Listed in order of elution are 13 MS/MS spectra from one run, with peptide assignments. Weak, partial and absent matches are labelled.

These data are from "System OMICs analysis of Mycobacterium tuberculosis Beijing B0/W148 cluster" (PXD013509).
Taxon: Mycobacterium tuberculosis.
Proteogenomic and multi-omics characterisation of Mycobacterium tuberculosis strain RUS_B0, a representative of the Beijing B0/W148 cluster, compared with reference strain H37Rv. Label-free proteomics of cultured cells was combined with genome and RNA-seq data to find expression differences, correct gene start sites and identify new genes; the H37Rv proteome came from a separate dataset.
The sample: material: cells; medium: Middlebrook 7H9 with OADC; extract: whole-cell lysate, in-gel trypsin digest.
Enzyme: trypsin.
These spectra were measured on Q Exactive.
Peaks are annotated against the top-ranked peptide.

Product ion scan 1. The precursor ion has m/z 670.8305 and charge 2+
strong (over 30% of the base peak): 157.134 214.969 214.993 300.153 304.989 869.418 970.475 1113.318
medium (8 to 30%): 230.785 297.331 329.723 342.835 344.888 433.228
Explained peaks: 869.418 (y8); 970.475 (y9); 300.153 (b3); 157.134 (a2)
Top hit: ALDATGASDQVHR
Estimated confidence: 0.90
Other possibilities: none

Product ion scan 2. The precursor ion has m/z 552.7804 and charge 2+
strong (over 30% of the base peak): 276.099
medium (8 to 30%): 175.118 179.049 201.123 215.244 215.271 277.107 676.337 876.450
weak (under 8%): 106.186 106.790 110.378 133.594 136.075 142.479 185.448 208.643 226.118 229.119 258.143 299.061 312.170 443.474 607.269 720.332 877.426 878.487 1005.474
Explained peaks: 175.118 (y1); 676.337 (y6); 876.450 (y8); 1005.474 (y9); 229.119 (b2); 201.123 (a2)
Top hit: VESIDESVAR
Estimated confidence: 0.90
Other possibilities: none

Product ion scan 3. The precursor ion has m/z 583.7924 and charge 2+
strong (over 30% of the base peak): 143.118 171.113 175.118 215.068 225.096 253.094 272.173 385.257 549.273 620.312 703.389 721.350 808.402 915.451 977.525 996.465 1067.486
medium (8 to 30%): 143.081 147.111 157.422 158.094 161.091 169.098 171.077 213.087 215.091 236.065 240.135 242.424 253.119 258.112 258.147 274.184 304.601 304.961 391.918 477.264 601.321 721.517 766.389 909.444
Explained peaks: 175.118 (y1); 549.273 (y4); 620.312 (y5); 721.350 (y6); 808.402 (y7); 909.444 (y8); 996.465 (y9); 171.113 (b2); 258.147 (b3); 158.094 (y1-17); 240.135 (b3-18); 143.118 (a2)
Top hit: VASTSTAWTSR
Estimated confidence: 0.99
Other possibilities: none

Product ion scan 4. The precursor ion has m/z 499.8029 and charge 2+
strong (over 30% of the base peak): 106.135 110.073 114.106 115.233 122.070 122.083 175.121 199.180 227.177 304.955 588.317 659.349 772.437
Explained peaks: 175.121 (y1); 588.317 (y6); 659.349 (y7); 772.437 (y8); 227.177 (b2); 199.180 (a2)
Top hit: LLLATGSAPR
Estimated confidence: 0.90
Other possibilities: none

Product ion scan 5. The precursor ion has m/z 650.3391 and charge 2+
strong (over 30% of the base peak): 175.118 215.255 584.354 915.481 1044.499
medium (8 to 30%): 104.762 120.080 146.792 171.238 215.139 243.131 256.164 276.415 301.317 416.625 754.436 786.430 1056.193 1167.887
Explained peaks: 175.118 (y1); 584.354 (y5); 786.430 (y7); 915.481 (y8); 1044.499 (y9); 256.164 (b3)
Top hit: AAIEEMAPQLAR
Estimated confidence: 0.90
Other possibilities: none

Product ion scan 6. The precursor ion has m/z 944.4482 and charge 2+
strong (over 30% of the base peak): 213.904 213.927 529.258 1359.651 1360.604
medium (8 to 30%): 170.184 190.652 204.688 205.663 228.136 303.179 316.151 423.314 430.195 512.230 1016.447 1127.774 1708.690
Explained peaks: 303.179 (y3); 1359.651 (y13); 316.151 (b3); 430.195 (b4); 529.258 (b5); 512.230 (b5-17); 228.136 (int(LN))
Top hit: SDLNVPLDEDGTITDAGR
Estimated confidence: 0.60
Other possibilities: none of these, probability 0.40

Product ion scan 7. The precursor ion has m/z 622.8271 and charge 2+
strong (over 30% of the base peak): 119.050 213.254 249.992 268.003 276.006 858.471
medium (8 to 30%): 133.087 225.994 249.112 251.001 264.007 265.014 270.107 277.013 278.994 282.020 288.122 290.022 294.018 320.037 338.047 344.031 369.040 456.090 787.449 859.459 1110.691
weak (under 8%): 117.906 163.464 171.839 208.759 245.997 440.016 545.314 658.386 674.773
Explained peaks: 545.314 (y5); 658.386 (y6); 858.471 (y8); 288.122 (b3); 270.107 (b3-18)
Top hit: ADTVAEIEAGLR
Estimated confidence: 0.90
Other possibilities: none

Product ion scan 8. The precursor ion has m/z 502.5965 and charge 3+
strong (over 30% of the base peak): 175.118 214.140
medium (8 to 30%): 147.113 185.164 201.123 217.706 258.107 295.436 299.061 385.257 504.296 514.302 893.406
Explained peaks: 175.118 (y1); 385.257 (y3); 514.302 (y4); 893.406 (b7)
Top hit: YRPFAEEVEPIR
Estimated confidence: 0.90
Other possibilities: none

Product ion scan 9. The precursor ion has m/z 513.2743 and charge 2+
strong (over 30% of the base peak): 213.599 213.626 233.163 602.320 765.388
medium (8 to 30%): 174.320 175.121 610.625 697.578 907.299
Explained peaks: 175.121 (y1); 602.320 (y6); 765.388 (y7); 233.163 (a2)
Top hit: FIYAGIADR
Estimated confidence: 0.90
Other possibilities: none

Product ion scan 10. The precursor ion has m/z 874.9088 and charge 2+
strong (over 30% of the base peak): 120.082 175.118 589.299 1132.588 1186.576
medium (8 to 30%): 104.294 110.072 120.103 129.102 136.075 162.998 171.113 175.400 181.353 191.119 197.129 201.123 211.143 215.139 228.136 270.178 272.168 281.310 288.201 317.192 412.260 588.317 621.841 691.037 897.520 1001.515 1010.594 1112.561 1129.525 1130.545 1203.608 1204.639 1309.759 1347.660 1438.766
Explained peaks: 175.118 (y1); 288.201 (y2); 1001.515 (y9); 1132.588 (y10); 1203.608 (y11); 1347.660 (y13); 1186.576 (y11-17); 270.178 (int(VVA))
Top hit: DGTGAGSAMADEVVAEIR
Estimated confidence: 0.90
Other possibilities: none

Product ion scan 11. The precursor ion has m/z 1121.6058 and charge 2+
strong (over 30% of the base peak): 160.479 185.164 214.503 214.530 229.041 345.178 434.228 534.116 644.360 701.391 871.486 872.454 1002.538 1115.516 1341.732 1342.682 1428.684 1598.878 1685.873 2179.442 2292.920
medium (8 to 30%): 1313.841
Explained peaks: 434.228 (y4); 871.486 (y9); 1002.538 (y10); 1341.732 (y13); 1685.873 (y17); 644.360 (b7); 701.391 (b8); 1598.878 (b17); 185.164 (a2); 345.178 (int(VSTG))
Top hit: IVSTGVSGLSPEIMGLGPIEASK
Estimated confidence: 0.90
Other possibilities: none

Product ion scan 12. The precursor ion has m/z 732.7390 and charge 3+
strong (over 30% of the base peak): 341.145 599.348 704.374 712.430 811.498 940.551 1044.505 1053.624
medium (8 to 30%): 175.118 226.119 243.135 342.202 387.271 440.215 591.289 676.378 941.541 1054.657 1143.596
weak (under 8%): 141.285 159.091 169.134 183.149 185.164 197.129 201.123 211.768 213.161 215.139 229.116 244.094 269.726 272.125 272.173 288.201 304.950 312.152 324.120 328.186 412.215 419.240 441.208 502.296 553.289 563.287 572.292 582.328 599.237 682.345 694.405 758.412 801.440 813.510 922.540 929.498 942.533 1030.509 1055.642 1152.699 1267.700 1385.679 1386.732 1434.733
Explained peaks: 175.118 (y1); 288.201 (y2); 387.271 (y3); 502.296 (y4); 599.348 (y5); 712.430 (y6); 811.498 (y7); 940.551 (y8); 1053.624 (y9); 1152.699 (y10); 591.289 (b5); 704.374 (b6); 801.440 (b7); 929.498 (b8); 1044.505 (b9); 1143.596 (b10); 572.292 (b10^2+); 1385.679 (b12); 243.135 (y4-17^2+); 582.328 (y5-17); 922.540 (y8-18); 563.287 (b10-18^2+); 676.378 (a6); 185.164 (int(VI-28)); 201.123 (int(EV-28)); 213.161 (int(VI)); 226.119 (int(PQ)); 229.116 (int(EV)); 312.152 (int(PDV)); 328.186 (int(DVI)); 341.145 (int(PQD)); 342.202 (int(VIE)); 440.215 (int(PQDV))
Top hit: GRDYVIPQDVIEVIPDVLR
Estimated confidence: 0.99
Other possibilities: none

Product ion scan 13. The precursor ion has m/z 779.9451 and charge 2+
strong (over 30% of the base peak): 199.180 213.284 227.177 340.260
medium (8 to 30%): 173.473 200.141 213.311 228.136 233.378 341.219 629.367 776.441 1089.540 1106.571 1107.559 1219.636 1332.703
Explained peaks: 629.367 (y6); 776.441 (y7); 1106.571 (y10); 1219.636 (y11); 1332.703 (y12); 227.177 (b2); 340.260 (b3); 1089.540 (y10-17); 199.180 (a2); 200.141 (int(LN-28)); 228.136 (int(LN)); 341.219 (int(LLN))
Top hit: IILLNSEFSGPQIK
Estimated confidence: 0.90
Other possibilities: none